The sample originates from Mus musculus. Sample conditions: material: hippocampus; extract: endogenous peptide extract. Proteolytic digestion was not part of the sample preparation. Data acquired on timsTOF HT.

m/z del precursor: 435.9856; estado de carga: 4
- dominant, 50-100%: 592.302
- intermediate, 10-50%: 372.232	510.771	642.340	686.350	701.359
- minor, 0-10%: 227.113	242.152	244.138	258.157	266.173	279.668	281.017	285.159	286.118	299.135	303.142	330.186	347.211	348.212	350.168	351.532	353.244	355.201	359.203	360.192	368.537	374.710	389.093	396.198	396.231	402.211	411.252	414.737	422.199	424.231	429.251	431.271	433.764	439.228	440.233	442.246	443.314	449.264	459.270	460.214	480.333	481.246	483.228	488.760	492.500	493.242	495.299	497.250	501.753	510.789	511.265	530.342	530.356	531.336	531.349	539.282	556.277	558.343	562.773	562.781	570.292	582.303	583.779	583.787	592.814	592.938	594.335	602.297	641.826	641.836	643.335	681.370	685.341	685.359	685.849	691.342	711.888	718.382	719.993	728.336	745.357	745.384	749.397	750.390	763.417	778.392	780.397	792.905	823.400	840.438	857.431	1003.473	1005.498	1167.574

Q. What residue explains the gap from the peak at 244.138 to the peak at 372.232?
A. Gap of 128.094 observed, consistent with residue mass 128.095 for lysine (K).

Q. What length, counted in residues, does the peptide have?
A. Number of residues: 13.

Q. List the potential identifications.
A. RSKSVYYRVYYTR
Conf.: near certain, 99%
Other candidates: none

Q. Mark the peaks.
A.
227.113 b(2)-NH3
244.138 b(2)
258.157 y(2)-H2O
279.668 b(5)++
350.168 internal SVY
372.232 b(3)
422.199 y(3)-NH3
431.271 a(4)
439.228 y(3)
442.246 b(4)-NH3
459.270 b(4)
501.753 y(7)-H2O++
510.771 y(7)++
530.342 a(5)
558.343 b(5)
582.303 internal VYYR
583.787 y(8)-NH3++
592.302 y(8)++
602.297 y(4)
641.836 y(9)++
642.340 y(9)++ M+1
643.335 b(10)-NH3++
685.341 y(10)++
685.849 y(10)++ M+1
701.359 y(5)
749.397 y(11)++
792.905 y(12)++
840.438 y(6)-NH3

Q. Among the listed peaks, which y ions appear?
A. y3, y4, y5, y7, y8, y9, y10, y11 and y12.